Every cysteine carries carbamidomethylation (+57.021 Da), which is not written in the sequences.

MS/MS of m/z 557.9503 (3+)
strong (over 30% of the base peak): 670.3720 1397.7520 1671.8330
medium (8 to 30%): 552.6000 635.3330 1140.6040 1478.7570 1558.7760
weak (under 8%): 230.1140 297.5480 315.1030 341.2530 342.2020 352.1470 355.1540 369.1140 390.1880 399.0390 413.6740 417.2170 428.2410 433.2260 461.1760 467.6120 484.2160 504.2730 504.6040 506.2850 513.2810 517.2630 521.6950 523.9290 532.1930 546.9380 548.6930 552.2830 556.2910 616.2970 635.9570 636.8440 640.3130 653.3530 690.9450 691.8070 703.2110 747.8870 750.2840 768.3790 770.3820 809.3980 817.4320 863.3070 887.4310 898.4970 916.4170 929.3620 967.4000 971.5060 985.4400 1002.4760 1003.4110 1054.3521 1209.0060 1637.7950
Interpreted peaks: 342.2020 is internal ILD, 428.2410 is y3-NH3, 506.2850 is y8 2+, 556.2910 is y4-NH3, 635.3330 is y10 2+, 653.3530 is y5-NH3, 670.3720 is y5, 768.3790 is y6-NH3, 770.3820 is y12-H2O 2+, 887.4310 is b7, 898.4970 is y7, 985.4400 is b8-NH3, 1002.4760 is b8, 1140.6040 is y9, 1397.7520 is y11, 1671.8330 is precursor
Sequences that fit:
  NCKEEILDPQNRR, 0.99
Modifications: only the fixed ones | Formula: C67H114N24O24S | Mass error: +7.9 ppm | Species: Flavobacterium johnsoniae | Observed mass: 1670.829 Da

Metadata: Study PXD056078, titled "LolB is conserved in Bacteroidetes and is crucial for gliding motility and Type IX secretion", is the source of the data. Sample origin: Flavobacterium johnsoniae. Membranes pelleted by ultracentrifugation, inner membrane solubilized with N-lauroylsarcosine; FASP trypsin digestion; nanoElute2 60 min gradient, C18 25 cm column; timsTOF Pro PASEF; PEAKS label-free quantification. Enzyme: trypsin. The mass spectrometer used for acquisition was timsTOF Pro.